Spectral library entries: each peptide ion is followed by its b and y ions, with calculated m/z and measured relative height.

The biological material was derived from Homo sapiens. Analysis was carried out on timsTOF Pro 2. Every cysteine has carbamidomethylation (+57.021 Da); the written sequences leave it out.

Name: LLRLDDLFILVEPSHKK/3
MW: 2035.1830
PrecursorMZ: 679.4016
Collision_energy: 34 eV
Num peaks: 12
363.711 69 b(6)(2+)
469.277 91 y(8)(2+)
596.352 46 y(5)
726.414 81 b(6)
824.462 100 y(7)
839.499 73 b(7)
937.547 19 y(8)
986.567 96 b(8)
1050.631 36 y(9)
1099.651 30 b(9)
1197.699 37 y(10)
1212.735 16 b(10)

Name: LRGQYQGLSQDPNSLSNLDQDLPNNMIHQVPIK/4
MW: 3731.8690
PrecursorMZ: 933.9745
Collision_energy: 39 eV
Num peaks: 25
357.250 28 y(3)
456.318 62 y(4)
458.754 79 b(8)(2+)
597.327 54 y(10)(2+)
623.812 26 b(11)(2+)
645.853 45 y(11)(2+)
721.436 36 y(6)
746.394 27 b(6)
803.416 13 b(7)
829.418 55 b(15)(2+)
916.500 12 b(8)
929.956 11 b(17)(2+)
937.993 31 y(16)(2+)
986.498 84 b(18)(2+)
995.015 46 y(17)(2+)
1003.532 30 b(9)
1038.531 45 y(18)(2+)
1131.591 51 b(10)
1138.589 100 y(20)(2+)
1195.610 25 y(21)(2+)
1244.137 11 y(22)(2+)
1246.617 26 b(11)
1290.699 11 y(11)
1301.650 22 y(23)(2+)
1403.783 30 y(12)

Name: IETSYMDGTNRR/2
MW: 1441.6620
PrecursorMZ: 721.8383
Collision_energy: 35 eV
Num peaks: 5
331.220 50 y(2)
445.263 100 y(3)
594.277 95 b(5)
603.332 45 y(5)
1012.463 100 y(8)

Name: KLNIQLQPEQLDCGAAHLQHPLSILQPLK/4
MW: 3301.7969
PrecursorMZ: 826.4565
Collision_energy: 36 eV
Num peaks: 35
299.190 54 b(5)(2+)
355.732 40 b(6)(2+)
356.242 33 y(6)(2+)
357.250 14 y(3)
419.761 18 b(7)(2+)
468.287 96 b(8)(2+)
469.313 47 b(4)
504.826 24 y(9)(2+)
532.809 15 b(9)(2+)
573.356 38 y(10)(2+)
596.838 45 b(10)(2+)
597.372 31 b(5)
598.392 32 y(5)
653.380 51 b(11)(2+)
710.456 15 b(6)
711.476 34 y(6)
762.456 26 y(13)(2+)
790.909 17 b(13)(2+)
797.975 39 y(14)(2+)
798.508 33 y(7)
838.515 100 b(7)
862.004 7 y(16)(2+)
911.592 42 y(8)
942.020 15 y(17)(2+)
999.533 32 y(18)(2+)
1008.645 7 y(9)
1056.075 31 y(19)(2+)
1064.610 26 b(9)
1079.557 9 b(19)(2+)
1120.104 62 y(20)(2+)
1184.626 17 y(21)(2+)
1192.668 15 b(10)
1233.152 31 y(22)(2+)
1420.779 38 b(12)
1523.906 33 y(13)

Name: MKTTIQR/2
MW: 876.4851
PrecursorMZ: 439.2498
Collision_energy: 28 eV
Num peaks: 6
260.143 47 b(2)
361.190 53 b(3)
416.262 8 y(3)
517.309 100 y(4)
618.357 72 y(5)
746.452 22 y(6)

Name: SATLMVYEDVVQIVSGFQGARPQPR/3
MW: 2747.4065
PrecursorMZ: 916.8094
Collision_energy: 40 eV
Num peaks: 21
260.124 26 b(3)
373.208 42 b(4)
504.249 44 b(5)
557.299 9 y(10)(2+)
600.815 34 y(11)(2+)
603.317 45 b(6)
650.349 11 y(12)(2+)
706.891 59 y(13)(2+)
766.380 52 b(7)
770.921 30 y(14)(2+)
820.455 49 y(15)(2+)
895.423 31 b(8)
992.024 39 y(18)(2+)
1010.450 9 b(9)
1073.556 62 y(19)(2+)
1113.591 20 y(10)
1123.090 100 y(20)(2+)
1188.610 31 y(21)(2+)
1245.152 60 y(22)(2+)
1295.676 19 y(23)(2+)
1336.645 36 b(12)

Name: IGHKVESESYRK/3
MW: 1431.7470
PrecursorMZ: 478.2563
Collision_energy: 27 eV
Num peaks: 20
277.158 45 y(4)(2+)
303.214 37 y(2)
341.680 51 y(5)(2+)
385.196 50 y(6)(2+)
436.267 18 b(4)
466.277 36 y(3)
499.251 30 y(8)(2+)
535.335 22 b(5)
553.309 48 y(4)
563.299 45 y(9)(2+)
631.828 9 y(10)(2+)
643.828 66 b(11)(2+)
660.339 80 y(11)(2+)
664.378 27 b(6)
682.352 9 y(5)
751.410 20 b(7)
769.384 27 y(6)
898.427 100 y(7)
997.495 55 y(8)
1125.590 47 y(9)

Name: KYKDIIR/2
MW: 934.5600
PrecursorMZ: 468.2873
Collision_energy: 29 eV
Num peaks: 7
292.166 28 b(2)
401.287 100 y(3)
516.314 87 y(4)
644.409 74 y(5)
648.372 23 b(5)
761.456 7 b(6)
807.472 57 y(6)

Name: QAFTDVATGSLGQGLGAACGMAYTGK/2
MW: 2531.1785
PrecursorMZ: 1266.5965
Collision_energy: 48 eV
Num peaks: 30
305.182 27 y(3)
448.219 60 b(4)
468.245 44 y(4)
539.282 91 y(5)
563.246 41 b(5)
662.314 42 b(6)
670.323 48 y(6)
727.344 23 y(7)
733.352 97 b(7)
834.399 28 b(8)
887.375 37 y(8)
891.421 100 b(9)
958.412 10 y(9)
978.453 65 b(10)
1029.449 38 y(10)
1086.471 96 y(11)
1091.537 10 b(11)
1148.558 50 b(12)
1199.555 37 y(12)
1256.576 66 y(13)
1276.617 48 b(13)
1333.638 26 b(14)
1384.635 59 y(14)
1441.656 45 y(15)
1446.722 58 b(15)
1503.744 53 b(16)
1554.740 74 y(16)
1574.781 49 b(17)
1645.818 11 b(18)
1698.794 40 y(18)

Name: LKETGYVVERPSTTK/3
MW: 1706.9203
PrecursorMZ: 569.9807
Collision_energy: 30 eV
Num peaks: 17
371.229 87 b(3)
459.256 40 y(8)(2+)
508.790 100 y(9)(2+)
533.293 9 y(5)
590.322 75 y(10)(2+)
618.833 54 y(11)(2+)
669.357 40 y(12)(2+)
689.394 17 y(6)
692.361 16 b(6)
733.878 23 y(13)(2+)
797.925 27 y(14)(2+)
818.437 44 y(7)
917.505 16 y(8)
1016.573 7 y(9)
1179.637 10 y(10)
1236.658 7 y(11)
1337.706 7 y(12)

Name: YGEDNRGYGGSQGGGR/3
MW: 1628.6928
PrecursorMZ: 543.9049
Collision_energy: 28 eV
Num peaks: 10
350.135 75 b(3)
474.242 65 y(5)
561.274 55 y(6)
583.276 72 y(12)(2+)
618.295 50 y(7)
640.790 67 y(13)(2+)
675.317 100 y(8)
705.311 39 y(14)(2+)
733.822 50 y(15)(2+)
895.402 58 y(10)